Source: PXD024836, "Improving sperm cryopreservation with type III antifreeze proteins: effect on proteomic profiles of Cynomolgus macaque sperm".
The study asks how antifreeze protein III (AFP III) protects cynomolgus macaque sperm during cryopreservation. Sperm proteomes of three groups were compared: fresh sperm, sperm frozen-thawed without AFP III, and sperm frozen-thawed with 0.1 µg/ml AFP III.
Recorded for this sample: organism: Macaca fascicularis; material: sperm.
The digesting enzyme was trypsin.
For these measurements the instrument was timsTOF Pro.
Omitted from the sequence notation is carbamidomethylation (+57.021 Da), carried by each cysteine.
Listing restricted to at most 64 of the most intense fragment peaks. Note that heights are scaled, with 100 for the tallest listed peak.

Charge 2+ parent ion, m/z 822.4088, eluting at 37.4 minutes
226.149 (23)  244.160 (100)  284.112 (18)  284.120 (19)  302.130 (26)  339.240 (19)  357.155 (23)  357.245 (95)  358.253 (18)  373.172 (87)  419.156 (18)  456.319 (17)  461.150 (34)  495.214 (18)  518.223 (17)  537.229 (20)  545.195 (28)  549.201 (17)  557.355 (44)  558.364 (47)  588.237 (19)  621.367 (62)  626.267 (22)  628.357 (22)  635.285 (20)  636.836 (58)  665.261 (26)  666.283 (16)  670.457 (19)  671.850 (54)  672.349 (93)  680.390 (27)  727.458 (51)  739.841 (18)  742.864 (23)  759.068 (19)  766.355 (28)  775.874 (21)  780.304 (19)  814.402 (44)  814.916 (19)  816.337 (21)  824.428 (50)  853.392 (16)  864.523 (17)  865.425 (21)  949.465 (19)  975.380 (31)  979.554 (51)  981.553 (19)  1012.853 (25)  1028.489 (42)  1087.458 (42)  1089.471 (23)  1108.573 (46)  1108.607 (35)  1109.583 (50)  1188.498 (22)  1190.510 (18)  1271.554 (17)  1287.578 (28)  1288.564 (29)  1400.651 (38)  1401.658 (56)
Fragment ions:
  244.160 y2
  357.245 y3
  456.319 y4
  557.355 y5
  670.457 y6
  727.458 y7
  864.523 y8
  979.554 y9
  1108.607 y10
  671.850 y12²⁺
  302.130 b3
  373.172 b4
  665.261 b6
  780.304 b7
  1087.458 b10
  1188.498 b11
  1287.578 b12
  1400.651 b13
  284.120 b3-H2O
  518.223 b5-H2O
  635.285 b12-H2O²⁺
  545.195 int YEDH
  1401.658 b13+i
Putative peptide: DSVAYEDHGITVLPK
Conf.: 0.99
Modified residues: none | Formula: C73H114N18O25 | Error: -10.5 ppm | Matched intensity: 44% | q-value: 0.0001 | Neutral mass: 1642.803 Da | Specificity: one end was not made by the enzyme